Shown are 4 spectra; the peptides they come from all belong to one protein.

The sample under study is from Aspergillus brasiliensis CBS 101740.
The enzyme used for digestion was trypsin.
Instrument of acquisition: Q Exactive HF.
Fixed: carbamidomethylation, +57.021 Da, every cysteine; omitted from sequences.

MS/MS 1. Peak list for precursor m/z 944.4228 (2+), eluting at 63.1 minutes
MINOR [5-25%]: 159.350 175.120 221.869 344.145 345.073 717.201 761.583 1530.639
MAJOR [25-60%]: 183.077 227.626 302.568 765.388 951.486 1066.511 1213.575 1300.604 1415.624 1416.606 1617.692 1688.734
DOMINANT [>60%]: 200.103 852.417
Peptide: AQASDDSFDVSGYLQER
Conf.: high, 99%
Other candidates: none found
Assignments:
  175.120 y1
  183.077 b2-NH3
  200.103 b2
  765.388 y6
  852.417 y7
  951.486 y8
  1066.511 y9
  1213.575 y10
  1300.604 y11
  1415.624 y12
  1617.692 y14
  1688.734 y15

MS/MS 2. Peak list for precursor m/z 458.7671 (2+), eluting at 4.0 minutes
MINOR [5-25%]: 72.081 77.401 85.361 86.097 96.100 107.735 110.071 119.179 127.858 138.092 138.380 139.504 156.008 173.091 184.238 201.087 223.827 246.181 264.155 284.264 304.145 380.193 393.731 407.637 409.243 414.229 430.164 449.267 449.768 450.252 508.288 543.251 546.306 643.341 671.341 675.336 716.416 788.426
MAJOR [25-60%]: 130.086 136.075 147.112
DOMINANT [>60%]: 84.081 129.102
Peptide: KLEHYVK
Conf.: high, 99%
Other candidates: none found
Assignments:
  72.081 imm. V
  84.081 imm. K-NH3
  86.097 imm. L/I
  110.071 imm. H
  129.102 y1-H2O
  130.086 y1-NH3
  136.075 imm. Y
  147.112 y1
  246.181 y2
  380.193 internal-LEH
  409.243 y3
  449.768 prec-H2O(2+)
  450.252 prec-NH3(2+)
  508.288 b4
  543.251 internal-LEHY
  546.306 y4
  671.341 b5
  675.336 y5
  788.426 y6

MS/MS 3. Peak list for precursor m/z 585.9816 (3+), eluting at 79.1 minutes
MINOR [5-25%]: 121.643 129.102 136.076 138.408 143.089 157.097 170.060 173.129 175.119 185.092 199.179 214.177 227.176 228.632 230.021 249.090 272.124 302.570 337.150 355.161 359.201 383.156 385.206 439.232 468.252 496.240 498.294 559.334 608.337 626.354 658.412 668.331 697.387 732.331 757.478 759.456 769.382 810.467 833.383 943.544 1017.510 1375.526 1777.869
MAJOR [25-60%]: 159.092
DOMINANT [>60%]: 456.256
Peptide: QDGVLLLALTM(ox)EPPSR
Conf.: high, 99%
Other candidates: none found
Assignments:
  129.102 internal-GV-CO
  157.097 internal-GV
  175.119 y1
  185.092 internal-PS
  199.179 internal-LL-CO
  227.176 internal-LL
  228.632 y4(2+)
  249.090 internal-TM(ox)
  272.124 internal-DGV
  359.201 y3
  383.156 b4-NH3
  385.206 internal-DGVL
  439.232 y4-NH3
  456.256 y4
  496.240 b5-NH3
  608.337 b6-H2O
  626.354 b6
  668.331 y6-CH4SO
  732.331 y6
  769.382 y7-CH4SO
  810.467 b8
  833.383 y7
  1017.510 y9

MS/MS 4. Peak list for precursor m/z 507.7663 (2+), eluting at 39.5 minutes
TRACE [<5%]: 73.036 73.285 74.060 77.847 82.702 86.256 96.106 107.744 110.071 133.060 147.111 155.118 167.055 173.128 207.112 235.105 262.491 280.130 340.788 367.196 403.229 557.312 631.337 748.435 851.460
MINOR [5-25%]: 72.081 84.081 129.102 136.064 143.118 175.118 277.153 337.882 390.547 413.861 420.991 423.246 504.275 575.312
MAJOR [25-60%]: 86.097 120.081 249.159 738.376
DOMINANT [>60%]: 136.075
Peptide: YLYATLDR
Conf.: high, 99%
Other candidates: none found
Assignments:
  74.060 imm. T
  86.097 imm. L/I
  136.075 imm. Y
  175.118 y1
  207.112 internal-YA-CO
  235.105 internal-YA
  249.159 a2
  277.153 b2
  403.229 y3
  504.275 y4
  575.312 y5
  738.376 y6
  851.460 y7

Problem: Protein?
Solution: Fatty acid synthase subunit alpha (ASPBRDRAFT_205359, A0A1L9UUG5).